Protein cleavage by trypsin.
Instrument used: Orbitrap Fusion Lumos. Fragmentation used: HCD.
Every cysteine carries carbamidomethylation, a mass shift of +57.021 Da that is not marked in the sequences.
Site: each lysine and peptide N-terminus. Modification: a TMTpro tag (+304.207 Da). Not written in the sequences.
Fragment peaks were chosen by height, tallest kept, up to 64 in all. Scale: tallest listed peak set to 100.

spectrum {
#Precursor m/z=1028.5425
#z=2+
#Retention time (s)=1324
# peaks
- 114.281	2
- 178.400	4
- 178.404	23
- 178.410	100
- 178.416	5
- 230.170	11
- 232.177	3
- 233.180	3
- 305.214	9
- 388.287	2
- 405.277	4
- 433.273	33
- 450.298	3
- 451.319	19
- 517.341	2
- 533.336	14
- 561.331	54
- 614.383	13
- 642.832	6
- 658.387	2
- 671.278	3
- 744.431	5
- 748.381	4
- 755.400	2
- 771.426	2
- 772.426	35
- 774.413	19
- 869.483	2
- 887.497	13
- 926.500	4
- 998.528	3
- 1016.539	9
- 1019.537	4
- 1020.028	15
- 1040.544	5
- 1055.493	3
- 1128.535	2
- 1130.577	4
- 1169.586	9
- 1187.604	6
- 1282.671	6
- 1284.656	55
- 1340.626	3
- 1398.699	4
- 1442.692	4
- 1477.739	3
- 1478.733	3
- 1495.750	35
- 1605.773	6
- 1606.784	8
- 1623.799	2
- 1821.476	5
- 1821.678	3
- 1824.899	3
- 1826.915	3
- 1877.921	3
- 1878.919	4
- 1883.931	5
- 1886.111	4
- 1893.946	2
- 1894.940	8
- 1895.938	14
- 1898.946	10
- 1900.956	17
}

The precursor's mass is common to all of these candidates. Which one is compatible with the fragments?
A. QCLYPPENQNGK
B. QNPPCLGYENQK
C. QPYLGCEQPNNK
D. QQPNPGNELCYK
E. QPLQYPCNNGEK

Answer D: QQPNPGNELCYK.

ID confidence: 99%
Annotation: 305.214 -> cleaved tag, 405.277 -> a1, 433.273 -> b1, 451.319 -> y1, 533.336 -> a2, 561.331 -> b2, 614.383 -> y2, 642.832 -> y8²⁺, 658.387 -> b3, 671.278 -> PGNELC internal, 744.431 -> a4, 748.381 -> y10²⁺, 755.400 -> b4-NH3, 772.426 -> b4, 774.413 -> y3, 869.483 -> b5, 887.497 -> y4, 926.500 -> b6, 998.528 -> y5-H2O, 1016.539 -> y5, 1019.537 -> precursor-H2O²⁺, 1020.028 -> precursor-NH3²⁺, 1040.544 -> b7, 1130.577 -> y6, 1169.586 -> b8, 1187.604 -> y7, 1282.671 -> b9, 1284.656 -> y8, 1398.699 -> y9, 1442.692 -> b10, 1477.739 -> y10-H2O, 1478.733 -> y10-NH3, 1495.750 -> y10, 1605.773 -> b11, 1606.784 -> y11-NH3, 1623.799 -> y11